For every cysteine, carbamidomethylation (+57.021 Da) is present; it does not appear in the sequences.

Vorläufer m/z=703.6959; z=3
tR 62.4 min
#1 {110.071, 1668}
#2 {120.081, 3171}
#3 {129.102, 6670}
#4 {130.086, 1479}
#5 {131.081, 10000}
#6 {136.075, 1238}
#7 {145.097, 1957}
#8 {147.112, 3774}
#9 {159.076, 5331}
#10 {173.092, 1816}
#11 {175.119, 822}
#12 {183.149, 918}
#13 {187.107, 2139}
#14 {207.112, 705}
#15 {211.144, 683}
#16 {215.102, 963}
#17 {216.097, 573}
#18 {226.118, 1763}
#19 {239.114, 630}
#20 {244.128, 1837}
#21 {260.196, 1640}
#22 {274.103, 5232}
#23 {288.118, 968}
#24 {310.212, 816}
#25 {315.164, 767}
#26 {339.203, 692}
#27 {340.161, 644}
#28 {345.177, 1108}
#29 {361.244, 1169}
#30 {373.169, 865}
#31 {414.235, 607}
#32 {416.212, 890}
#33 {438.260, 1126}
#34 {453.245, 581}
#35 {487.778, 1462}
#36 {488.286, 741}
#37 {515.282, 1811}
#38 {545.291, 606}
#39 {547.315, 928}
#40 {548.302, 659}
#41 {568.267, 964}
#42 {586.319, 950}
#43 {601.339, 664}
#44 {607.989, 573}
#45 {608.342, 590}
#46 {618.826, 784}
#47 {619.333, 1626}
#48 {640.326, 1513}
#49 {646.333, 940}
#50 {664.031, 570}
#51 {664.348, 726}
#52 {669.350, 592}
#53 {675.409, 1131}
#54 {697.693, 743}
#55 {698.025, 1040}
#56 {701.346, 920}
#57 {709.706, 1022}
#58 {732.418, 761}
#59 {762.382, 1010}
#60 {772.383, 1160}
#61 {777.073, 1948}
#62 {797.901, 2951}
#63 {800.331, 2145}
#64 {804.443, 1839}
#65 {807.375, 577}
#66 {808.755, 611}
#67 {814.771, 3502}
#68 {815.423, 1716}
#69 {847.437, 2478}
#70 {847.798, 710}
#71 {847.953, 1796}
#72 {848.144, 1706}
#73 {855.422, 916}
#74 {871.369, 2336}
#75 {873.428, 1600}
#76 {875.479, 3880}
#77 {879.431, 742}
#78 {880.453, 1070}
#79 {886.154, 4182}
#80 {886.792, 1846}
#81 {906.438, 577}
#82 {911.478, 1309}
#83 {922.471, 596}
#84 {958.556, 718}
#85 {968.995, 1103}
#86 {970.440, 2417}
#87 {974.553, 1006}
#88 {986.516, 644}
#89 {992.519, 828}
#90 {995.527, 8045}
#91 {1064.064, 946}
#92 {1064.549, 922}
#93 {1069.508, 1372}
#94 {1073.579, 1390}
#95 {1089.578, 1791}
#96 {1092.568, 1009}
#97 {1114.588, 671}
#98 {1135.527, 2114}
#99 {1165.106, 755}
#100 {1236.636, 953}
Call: TADKVADATFDVAEKADTLK, almost certain
Modified residues: none
Calculated monoisotopic mass: 2108.0637 Da
Precursor error: +1.0 ppm
Share of listed intensity explained: 39%
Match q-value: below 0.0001
Neutral mass: 2108.066 Da
Fragment matches: {"120.081": "immonium F", "129.102": "y1-H2O", "130.086": "y1-NH3", "145.097": "a2", "147.112": "y1", "173.092": "b2", "260.196": "y2", "288.118": "b3", "315.164": "int. ADK", "361.244": "y3", "414.235": "int. ADKV", "416.212": "b4", "487.778": "y9 2+", "515.282": "b5", "545.291": "y10 2+", "568.267": "b11 2+", "586.319": "b6", "607.989": "y17 3+", "618.826": "y11 2+", "646.333": "y18 3+", "669.350": "y12 2+", "675.409": "y6", "697.693": "precursor-H2O 3+", "698.025": "precursor-NH3 3+", "701.346": "b7", "762.382": "y14 2+", "772.383": "b8", "797.901": "y15 2+", "804.443": "y7", "847.437": "y16 2+", "855.422": "b9-H2O", "873.428": "b9", "875.479": "y8", "911.478": "y17 2+", "968.995": "y18 2+", "974.553": "y9", "1089.578": "y10", "1135.527": "b11", "1236.636": "y11"}
Probably co-isolated: GAPIVVAGGYGM(+15.99)GSR (2+), giving y1 175.119, b3 226.118, b4 339.203, y8 800.331, y9 871.369, y10 970.440, y11 1069.508

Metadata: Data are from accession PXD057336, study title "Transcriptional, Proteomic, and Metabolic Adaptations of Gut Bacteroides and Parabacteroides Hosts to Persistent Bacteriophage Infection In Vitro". The digestion used trypsin. Run on Orbitrap Exploris 480, fragmented with HCD.